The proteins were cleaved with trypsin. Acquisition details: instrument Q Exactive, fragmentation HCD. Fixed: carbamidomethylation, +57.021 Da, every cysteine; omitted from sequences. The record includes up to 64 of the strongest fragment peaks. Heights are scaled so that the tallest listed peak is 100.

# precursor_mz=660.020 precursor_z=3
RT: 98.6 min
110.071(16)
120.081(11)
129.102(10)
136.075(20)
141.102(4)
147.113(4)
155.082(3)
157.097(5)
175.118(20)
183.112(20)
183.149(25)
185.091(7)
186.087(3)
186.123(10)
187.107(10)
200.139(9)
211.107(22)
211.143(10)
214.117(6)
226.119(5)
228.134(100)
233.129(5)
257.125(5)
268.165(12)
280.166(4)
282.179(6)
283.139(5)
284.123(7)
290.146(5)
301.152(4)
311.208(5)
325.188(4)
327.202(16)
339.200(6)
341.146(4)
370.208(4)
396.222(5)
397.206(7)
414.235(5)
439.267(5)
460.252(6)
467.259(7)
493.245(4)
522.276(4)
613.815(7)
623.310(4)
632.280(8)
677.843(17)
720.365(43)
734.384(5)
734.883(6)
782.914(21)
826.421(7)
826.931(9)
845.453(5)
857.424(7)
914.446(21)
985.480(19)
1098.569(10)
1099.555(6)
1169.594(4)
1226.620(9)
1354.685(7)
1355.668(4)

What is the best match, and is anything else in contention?
LNVSPLGAGALAGHPYGIDR
Chance of being right: 99%
Other contenders: nothing close

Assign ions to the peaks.
110.071 → H immonium
136.075 → Y immonium
157.097 → int(SP-CO)
175.118 → y1
183.149 → int(PL-CO)
185.091 → int(SP)
186.087 → int(GAG)
186.123 → int(NV-CO)
187.107 → int(VS)
200.139 → a2
211.107 → b2-NH3
211.143 → int(PL)
214.117 → int(NV)
228.134 → b2
257.125 → int(GAGA)
268.165 → int(PLG)
283.139 → int(NVS-H2O)
290.146 → y2
301.152 → int(NVS)
327.202 → b3
339.200 → int(PLGA)
396.222 → b4-H2O
397.206 → b4-NH3
414.235 → b4
460.252 → y4
467.259 → int(PLGAGA)
493.245 → y9^2
613.815 → y12^2
623.310 → y5
677.843 → y14^2
720.365 → y6
734.384 → y15^2
734.883 → y15^2+i
782.914 → y16^2
826.421 → y17^2
857.424 → y7
914.446 → y8
985.480 → y9
1098.569 → y10
1169.594 → y11
1226.620 → y12
1354.685 → y14

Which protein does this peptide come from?
argininosuccinate lyase (DASC09_036550, A0AAV5QP39, Saccharomycopsis crataegensis), residues 198 to 217.

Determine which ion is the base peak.
m/z 228.134 represents b2, namely the first 2 residues (LN), charge 1+.